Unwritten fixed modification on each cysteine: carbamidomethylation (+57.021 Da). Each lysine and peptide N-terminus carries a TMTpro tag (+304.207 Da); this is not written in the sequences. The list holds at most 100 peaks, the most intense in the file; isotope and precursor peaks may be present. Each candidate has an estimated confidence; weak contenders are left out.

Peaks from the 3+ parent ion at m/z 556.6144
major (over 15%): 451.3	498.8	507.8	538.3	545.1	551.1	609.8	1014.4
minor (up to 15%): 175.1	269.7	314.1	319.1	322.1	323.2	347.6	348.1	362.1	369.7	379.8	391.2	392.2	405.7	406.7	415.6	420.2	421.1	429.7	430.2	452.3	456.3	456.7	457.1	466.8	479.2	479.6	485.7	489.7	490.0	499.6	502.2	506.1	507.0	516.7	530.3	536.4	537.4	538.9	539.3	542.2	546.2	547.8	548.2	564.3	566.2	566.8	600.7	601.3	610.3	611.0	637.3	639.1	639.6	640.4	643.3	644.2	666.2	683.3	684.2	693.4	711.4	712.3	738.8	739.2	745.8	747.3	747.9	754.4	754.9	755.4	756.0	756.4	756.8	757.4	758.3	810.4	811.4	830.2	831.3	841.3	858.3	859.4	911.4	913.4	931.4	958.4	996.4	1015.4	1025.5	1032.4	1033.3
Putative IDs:
1) SATFVTNHDTDR [90%]
PTMs: only the fixed ones; Explained intensity: 9%; Backbone bonds with an ion: 7 of 11; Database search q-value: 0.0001; Organism: Streptomyces formicae; Precursor neutral mass: 1666.821 Da; Stretches of unproven order: S1-T3, T10-R12
Matched peaks: 391.2 (y3); 429.7 (y7++); 506.1 (y4); 536.4 (a3); 564.3 (b3); 643.3 (y5); 711.4 (b4); 712.3 (b4 M+1); 757.4 (y6); 758.3 (y6 M+1); 810.4 (b5); 811.4 (b5 M+1); 858.3 (y7)

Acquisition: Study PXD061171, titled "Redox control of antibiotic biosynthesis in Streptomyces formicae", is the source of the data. Sample from Streptomyces formicae. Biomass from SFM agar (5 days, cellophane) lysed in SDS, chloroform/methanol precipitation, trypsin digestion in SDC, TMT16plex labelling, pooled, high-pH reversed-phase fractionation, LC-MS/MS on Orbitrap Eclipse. The sample: material: whole-cell biomass; medium: SFM agar; time: 5 days growth. Peptides were generated by digestion with trypsin. The mass spectrometer used was Orbitrap Eclipse, with CID as the fragmentation method. The fragment scans are low resolution (about ±0.5 m/z).